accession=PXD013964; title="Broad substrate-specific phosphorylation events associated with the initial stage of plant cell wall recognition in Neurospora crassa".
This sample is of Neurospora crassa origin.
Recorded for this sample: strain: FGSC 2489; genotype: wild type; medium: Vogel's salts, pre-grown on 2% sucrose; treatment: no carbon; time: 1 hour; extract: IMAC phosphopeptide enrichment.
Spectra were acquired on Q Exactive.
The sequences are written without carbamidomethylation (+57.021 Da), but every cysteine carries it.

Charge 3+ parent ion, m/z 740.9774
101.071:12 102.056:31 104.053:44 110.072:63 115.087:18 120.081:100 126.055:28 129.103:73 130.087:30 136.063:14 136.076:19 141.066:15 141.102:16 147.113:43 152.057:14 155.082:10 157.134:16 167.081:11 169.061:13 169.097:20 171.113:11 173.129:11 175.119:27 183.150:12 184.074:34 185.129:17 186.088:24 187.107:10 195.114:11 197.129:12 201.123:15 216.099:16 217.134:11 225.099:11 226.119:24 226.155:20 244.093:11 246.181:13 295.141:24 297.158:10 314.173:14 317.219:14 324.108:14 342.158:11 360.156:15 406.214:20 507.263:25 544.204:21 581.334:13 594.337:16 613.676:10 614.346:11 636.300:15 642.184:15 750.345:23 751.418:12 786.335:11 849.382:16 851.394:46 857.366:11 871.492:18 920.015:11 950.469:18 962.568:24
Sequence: ANPFDS[+79.9663]DIEAMVTNETCVK (prob. 99%)
Modified residues: phosphorylation on S6 | Monoisotopic mass: 2219.9116 Da | Error: -0.6 ppm | Share of listed intensity explained: 43% | Measured neutral mass: 2219.910 Da | Stretches of unproven order: A1-N2, P3-M11
Explained peaks: 102.056: immonium E | 104.053: immonium M | 120.081: immonium F | 129.103: y1-H2O | 130.087: y1-NH3 | 147.113: y1 | 169.061: b2-NH3 | 186.088: b2 | 246.181: y2 | 314.173: internal IEA | 360.156: internal PFD | 406.214: y3 | 507.263: y4 | 636.300: y5 | 642.184: internal PFDS[+79.9663]D | 750.345: y6 | 851.394: y7 | 950.469: y8